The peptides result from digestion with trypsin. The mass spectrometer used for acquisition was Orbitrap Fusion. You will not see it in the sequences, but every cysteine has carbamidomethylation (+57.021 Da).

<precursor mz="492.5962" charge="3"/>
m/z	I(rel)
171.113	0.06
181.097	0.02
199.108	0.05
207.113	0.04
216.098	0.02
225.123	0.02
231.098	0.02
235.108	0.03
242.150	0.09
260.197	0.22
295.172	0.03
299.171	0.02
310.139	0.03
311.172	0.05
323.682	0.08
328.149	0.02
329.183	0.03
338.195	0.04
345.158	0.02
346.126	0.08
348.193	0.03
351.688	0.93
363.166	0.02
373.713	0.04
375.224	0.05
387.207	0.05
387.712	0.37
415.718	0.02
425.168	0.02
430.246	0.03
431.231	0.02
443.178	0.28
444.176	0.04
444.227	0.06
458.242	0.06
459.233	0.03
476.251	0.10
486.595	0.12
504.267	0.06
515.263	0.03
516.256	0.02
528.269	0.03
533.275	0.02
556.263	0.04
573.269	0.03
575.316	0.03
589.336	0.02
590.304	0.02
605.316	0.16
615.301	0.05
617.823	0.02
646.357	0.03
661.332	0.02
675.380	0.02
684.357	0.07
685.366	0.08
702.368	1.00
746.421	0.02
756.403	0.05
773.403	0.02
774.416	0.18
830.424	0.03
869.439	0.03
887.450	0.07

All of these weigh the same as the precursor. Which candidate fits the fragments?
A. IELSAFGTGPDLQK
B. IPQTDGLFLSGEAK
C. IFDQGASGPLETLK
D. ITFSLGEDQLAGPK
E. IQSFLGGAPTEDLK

Selected: E, IQSFLGGAPTEDLK. Looking at matched b and y ions, we get 1 for A, 0 for B, 1 for C, 0 for D and 19 for E.

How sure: 0.99
What each peak is: 702.368 [y6] | 351.688 [y6++] | 443.178 [int(PTED)] | 260.197 [y2] | 774.416 [b8] | 605.316 [y5] | 486.595 [prec-H2O+++] | 476.251 [b4] | 242.150 [b2] | 346.126 [int(TED)] | 685.366 [b7-H2O] | 887.450 [y9] | 684.357 [y6-H2O] | 458.242 [b4-H2O] | 504.267 [y4] | 444.227 [y9++] | 171.113 [int(LG)] | 199.108 [int(PT)] | 375.224 [y3] | 311.172 [b3-H2O] | 387.207 [y7++] | 756.403 [b8-H2O] | 207.113 [int(SF-CO)] | 556.263 [int(PTEDL)] | 329.183 [b3] | 310.139 [int(PTE-H2O)] | 869.439 [y9-H2O] | 348.193 [int(SFL)] | 646.357 [b6] | 830.424 [y8] | 235.108 [int(SF)] | 415.718 [y8++] | 299.171 [int(LGGA)] | 589.336 [b5] | 216.098 [int(QS)] | 363.166 [int(QSF)] | 328.149 [int(PTE)] | 181.097 [int(PT-H2O)] | 345.158 [int(QSF-H2O)] | 231.098 [int(TE)] | 773.403 [y7] | 746.421 [a8] | 617.823 [y12++] | 225.123 [b2-NH3]